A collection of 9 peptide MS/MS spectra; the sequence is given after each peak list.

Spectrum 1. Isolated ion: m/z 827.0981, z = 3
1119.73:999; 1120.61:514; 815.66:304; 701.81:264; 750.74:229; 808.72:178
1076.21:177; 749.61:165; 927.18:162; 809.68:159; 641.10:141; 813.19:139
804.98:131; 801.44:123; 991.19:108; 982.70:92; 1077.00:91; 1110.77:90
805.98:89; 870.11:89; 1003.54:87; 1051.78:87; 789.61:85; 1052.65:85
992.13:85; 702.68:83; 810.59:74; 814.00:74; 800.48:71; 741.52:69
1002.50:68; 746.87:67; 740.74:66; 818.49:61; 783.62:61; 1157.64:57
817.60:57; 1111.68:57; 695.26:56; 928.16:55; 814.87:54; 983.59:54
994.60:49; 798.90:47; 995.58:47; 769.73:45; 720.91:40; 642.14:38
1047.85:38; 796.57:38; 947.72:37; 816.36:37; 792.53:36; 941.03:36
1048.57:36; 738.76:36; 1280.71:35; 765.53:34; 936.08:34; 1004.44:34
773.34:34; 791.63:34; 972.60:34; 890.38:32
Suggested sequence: IQSGLQNLQGC[+57.0215]PNLTHLSLSGNK, probable, 90%
Chemical formula: C104H175N33O35S | Monoisotopic mass: 2478.2649 Da | Precursor error: +3.0 ppm | Backbone bonds with an ion: 9 of 22 | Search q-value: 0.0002
Ion assignments:
- 641.10: y12++
- 720.91: y13++
- 741.52: b7
- 749.61: y14++
- 789.61: y22+++
- 813.19: b15++ or y15++
- 870.11: y16++
- 927.18: y17++
- 982.70: b9 or y18-NH3++
- 991.19: y18++
- 1076.21: y20++
- 1119.73: y21++
- 1280.71: y12

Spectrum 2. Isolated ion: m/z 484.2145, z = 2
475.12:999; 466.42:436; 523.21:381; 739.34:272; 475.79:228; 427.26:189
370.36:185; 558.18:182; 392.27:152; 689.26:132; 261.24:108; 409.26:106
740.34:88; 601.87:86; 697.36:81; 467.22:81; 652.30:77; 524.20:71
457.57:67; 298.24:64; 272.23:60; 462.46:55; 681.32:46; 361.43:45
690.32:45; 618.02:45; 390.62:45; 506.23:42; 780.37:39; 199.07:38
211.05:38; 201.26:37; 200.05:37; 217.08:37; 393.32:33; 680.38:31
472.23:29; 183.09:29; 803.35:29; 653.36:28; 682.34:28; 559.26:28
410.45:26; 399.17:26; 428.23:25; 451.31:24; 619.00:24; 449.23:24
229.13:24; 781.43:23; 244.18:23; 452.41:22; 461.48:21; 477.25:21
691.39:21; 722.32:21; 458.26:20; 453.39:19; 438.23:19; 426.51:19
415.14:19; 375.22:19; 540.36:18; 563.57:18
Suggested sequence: EVSEMMNK, confident, 99%
Chemical formula: C38H66N10O15S2 | Monoisotopic mass: 966.4151 Da | Precursor error: -0.6 ppm | Backbone bonds with an ion: 5 of 7 | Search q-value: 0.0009
Ion assignments:
- 211.05: b2-H2O
- 229.13: b2
- 244.18: y2-NH3
- 261.24: y2
- 298.24: b3-H2O
- 370.36: y6++
- 375.22: y3-NH3
- 392.27: y3
- 393.32: y3 isotope
- 427.26: b4-H2O
- 428.23: b4-H2O isotope
- 475.12: precursor-H2O++
- 506.23: y4-NH3
- 523.21: y4
- 524.20: y4 isotope
- 558.18: b5-H2O
- 559.26: b5-H2O isotope
- 652.30: y5
- 653.36: y5 isotope
- 689.26: b6-H2O
- 690.32: b6-H2O isotope
- 722.32: y6-NH3
- 739.34: y6
- 740.34: y6 isotope
- 803.35: b7-H2O

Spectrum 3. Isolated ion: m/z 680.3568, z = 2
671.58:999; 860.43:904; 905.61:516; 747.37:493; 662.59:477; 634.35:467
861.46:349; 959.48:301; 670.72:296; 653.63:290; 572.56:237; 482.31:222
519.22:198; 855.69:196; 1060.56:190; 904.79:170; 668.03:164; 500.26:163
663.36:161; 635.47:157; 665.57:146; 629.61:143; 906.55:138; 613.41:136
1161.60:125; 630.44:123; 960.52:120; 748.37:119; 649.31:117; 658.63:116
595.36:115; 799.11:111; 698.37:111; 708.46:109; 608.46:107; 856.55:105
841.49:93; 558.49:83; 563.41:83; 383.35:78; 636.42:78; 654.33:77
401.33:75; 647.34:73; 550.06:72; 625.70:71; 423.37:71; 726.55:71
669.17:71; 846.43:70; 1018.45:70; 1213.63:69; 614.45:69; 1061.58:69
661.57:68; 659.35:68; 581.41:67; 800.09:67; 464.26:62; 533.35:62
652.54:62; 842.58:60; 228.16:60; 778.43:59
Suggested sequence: TPTTVLLDNEEK, confident, 99%
Chemical formula: C58H98N14O23 | Monoisotopic mass: 1358.6929 Da | Precursor error: +4.5 ppm | Backbone bonds with an ion: 8 of 11 | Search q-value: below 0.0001 | Protein's organism: Magallana gigas
Ion assignments:
- 401.33: b4
- 482.31: b5-H2O
- 500.26: b5
- 519.22: y4
- 581.41: y10++
- 595.36: b6-H2O
- 613.41: b6
- 614.45: b6 isotope
- 634.35: y5
- 635.47: y5 isotope
- 671.58: precursor-H2O++
- 708.46: b7-H2O
- 726.55: b7
- 747.37: y6
- 748.37: y6 isotope
- 841.49: b8
- 842.58: b8 isotope
- 860.43: y7
- 861.46: y7 isotope
- 959.48: y8
- 960.52: y8 isotope
- 1060.56: y9
- 1061.58: y9 isotope
- 1161.60: y10
- 1213.63: b11

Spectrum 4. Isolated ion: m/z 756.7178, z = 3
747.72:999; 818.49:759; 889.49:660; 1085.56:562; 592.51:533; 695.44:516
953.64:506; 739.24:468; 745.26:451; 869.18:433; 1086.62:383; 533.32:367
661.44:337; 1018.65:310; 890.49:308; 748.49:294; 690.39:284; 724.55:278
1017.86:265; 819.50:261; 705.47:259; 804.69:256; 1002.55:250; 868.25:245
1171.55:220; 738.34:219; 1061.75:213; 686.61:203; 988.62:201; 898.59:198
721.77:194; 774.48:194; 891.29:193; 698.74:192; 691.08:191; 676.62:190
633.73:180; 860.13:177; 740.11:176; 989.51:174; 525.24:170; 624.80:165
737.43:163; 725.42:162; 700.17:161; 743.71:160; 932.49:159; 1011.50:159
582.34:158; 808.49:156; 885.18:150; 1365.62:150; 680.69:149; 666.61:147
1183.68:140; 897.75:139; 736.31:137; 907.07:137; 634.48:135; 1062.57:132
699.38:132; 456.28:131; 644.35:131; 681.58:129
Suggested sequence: TPTKVDQDFSFIDIQGLESK, probable, 90%
Chemical formula: C101H158N24O35 | Monoisotopic mass: 2267.1321 Da | Precursor error: -0.3 ppm | Backbone bonds with an ion: 7 of 19 | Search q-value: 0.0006
Ion assignments:
- 533.32: y5
- 633.73: b11++
- 644.35: y6-NH3
- 661.44: y6
- 690.39: b12++
- 747.72: b13++
- 774.48: y7
- 804.69: b14++
- 889.49: y8
- 890.49: y8 isotope
- 953.64: b17++
- 1002.55: y9
- 1061.75: b19++

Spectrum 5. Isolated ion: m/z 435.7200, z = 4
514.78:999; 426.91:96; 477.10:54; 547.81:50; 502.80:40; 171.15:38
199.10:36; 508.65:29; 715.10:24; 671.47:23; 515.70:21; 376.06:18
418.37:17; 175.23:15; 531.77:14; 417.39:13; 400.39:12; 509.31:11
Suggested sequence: VVLSTDEHEYTKYR, probable, 90%
Chemical formula: C77H118N20O26 | Monoisotopic mass: 1738.8526 Da | Precursor error: -1.0 ppm | Backbone bonds with an ion: 4 of 13 | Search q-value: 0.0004
Ion assignments:
- 171.15: a2
- 199.10: b2
- 477.10: y11+++
- 514.78: y12+++
- 547.81: y13+++
- 671.47: y10++
- 715.10: y11++

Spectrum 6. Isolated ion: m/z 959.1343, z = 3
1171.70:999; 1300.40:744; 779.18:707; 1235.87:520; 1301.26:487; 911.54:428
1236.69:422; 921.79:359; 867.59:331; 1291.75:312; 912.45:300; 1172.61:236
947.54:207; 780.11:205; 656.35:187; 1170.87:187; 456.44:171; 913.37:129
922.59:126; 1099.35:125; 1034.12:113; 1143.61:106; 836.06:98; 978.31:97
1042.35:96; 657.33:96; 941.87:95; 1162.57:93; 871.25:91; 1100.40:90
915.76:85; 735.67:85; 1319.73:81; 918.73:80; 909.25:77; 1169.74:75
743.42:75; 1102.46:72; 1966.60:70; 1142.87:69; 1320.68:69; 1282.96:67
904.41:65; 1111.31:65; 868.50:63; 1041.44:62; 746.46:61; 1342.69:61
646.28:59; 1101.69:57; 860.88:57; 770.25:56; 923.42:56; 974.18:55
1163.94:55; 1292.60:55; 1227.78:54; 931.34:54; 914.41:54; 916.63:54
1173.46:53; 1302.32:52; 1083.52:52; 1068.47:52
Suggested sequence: YIEEGSNQITAISKGDEEPASPEAARL, confident, 99%
Chemical formula: C122H195N33O47 | Monoisotopic mass: 2874.3883 Da | Precursor error: -2.5 ppm | Backbone bonds with an ion: 17 of 26 | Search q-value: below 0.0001
Ion assignments:
- 456.44: y9++
- 656.35: y6
- 657.33: y6 isotope
- 735.67: y14++
- 743.42: y7
- 779.18: y15++
- 867.59: y25+++
- 871.25: y17++
- 904.41: b8-NH3
- 911.54: y9
- 912.45: y9 isotope
- 915.76: b26+++
- 918.73: b17++
- 921.79: y18++
- 974.18: b18-H2O++
- 978.31: y19++
- 1042.35: y20++
- 1099.35: y21++
- 1101.69: b21-H2O++
- 1142.87: y22++
- 1162.57: y23-NH3++ or y23-H2O++
- 1169.74: y11
- 1170.87: y23++
- 1235.87: y24++
- 1300.40: y25++
- 1319.73: b12
- 1320.68: b12 isotope

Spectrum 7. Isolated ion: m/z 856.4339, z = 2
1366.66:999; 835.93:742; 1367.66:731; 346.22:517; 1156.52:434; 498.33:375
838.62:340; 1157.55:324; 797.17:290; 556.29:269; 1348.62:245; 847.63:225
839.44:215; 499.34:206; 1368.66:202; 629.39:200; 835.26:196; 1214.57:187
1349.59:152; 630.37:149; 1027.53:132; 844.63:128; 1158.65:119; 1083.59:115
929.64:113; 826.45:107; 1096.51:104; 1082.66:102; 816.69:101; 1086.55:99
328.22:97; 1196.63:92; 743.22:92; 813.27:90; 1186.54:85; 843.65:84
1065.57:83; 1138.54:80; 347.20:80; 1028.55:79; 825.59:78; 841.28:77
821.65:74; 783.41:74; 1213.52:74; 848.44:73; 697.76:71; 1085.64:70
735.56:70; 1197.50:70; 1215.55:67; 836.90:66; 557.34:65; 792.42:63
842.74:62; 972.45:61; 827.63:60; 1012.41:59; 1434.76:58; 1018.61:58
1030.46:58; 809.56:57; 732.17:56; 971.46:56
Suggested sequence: ELGLLKEEDEPLPET, confident, 99%
Chemical formula: C75H122N16O29 | Monoisotopic mass: 1710.8564 Da | Precursor error: -1.8 ppm | Backbone bonds with an ion: 6 of 14 | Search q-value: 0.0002
Ion assignments:
- 328.22: y3-H2O
- 346.22: y3
- 498.33: a5
- 556.29: y5
- 557.34: y5 isotope
- 735.56: y13++
- 783.41: b7
- 847.63: precursor-H2O++
- 1027.53: b9
- 1028.55: b9 isotope
- 1138.54: b10-H2O
- 1156.52: b10
- 1157.55: b10 isotope
- 1186.54: y10
- 1348.62: b12-H2O
- 1349.59: b12-H2O isotope
- 1366.66: b12
- 1367.66: b12 isotope

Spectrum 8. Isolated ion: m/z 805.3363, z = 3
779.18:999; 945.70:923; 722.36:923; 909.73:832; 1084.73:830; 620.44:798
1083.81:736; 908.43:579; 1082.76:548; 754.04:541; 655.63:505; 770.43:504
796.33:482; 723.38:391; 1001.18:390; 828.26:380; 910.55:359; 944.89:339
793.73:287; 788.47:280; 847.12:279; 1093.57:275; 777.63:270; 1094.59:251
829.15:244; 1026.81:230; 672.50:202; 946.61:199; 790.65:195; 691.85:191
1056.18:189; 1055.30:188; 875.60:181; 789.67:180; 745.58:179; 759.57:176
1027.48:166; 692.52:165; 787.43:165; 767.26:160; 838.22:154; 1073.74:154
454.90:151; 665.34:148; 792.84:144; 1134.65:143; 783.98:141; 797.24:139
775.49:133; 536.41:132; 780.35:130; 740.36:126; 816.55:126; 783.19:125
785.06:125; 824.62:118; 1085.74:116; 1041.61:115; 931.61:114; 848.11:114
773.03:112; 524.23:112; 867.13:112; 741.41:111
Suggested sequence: SYYFDMTHLANYWGC[+57.0215]DGSAR, probable, 90%
Chemical formula: C107H144N28O33S2 | Monoisotopic mass: 2412.9892 Da | Precursor error: -0.9 ppm | Backbone bonds with an ion: 6 of 19 | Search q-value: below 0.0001
Ion assignments:
- 454.90: y8++ or b7++
- 665.34: y6
- 672.50: b11++
- 722.36: y7
- 723.38: y7 isotope
- 754.04: y13++ or b12++
- 847.12: b13++
- 875.60: b14++
- 908.43: y8 or b7
- 1001.18: y17++
- 1027.48: b8-H2O
- 1041.61: b17++
- 1082.76: y18++

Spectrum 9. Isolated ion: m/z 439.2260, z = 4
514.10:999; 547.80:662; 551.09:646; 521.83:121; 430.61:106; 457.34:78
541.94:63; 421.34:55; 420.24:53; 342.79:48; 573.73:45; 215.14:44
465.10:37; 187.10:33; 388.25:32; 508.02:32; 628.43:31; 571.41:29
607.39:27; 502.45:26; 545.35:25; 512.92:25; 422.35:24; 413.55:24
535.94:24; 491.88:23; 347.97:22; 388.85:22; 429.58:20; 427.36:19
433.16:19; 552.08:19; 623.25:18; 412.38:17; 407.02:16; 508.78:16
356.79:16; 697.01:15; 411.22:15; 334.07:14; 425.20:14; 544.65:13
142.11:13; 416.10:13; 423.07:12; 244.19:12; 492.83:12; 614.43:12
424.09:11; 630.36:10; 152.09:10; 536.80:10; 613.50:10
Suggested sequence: LTFHNVESC[+57.0215]LQHIR, confident, 99%
Chemical formula: C76H120N24O22S | Monoisotopic mass: 1752.8730 Da | Precursor error: +1.1 ppm | Backbone bonds with an ion: 6 of 13 | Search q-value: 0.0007
Ion assignments:
- 187.10: a2
- 215.14: b2
- 421.34: b7++
- 457.34: y7++
- 514.10: y12+++
- 521.83: y8++
- 547.80: y13+++
- 571.41: y9++
- 628.43: y10++

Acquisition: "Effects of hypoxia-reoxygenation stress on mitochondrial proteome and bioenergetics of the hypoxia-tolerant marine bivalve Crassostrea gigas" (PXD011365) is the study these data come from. Species sampled: Magallana gigas. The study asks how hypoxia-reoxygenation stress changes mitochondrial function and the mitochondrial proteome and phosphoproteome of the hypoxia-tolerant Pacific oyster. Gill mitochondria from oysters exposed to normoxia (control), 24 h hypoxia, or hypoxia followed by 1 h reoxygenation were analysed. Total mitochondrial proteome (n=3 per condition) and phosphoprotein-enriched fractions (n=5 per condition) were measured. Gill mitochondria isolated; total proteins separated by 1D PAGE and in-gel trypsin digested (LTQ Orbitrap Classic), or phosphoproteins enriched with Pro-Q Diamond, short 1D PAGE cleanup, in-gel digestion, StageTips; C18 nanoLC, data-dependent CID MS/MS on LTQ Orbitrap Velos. The digesting enzyme was trypsin. Low-resolution MS/MS; allow 0.5 m/z on fragment masses.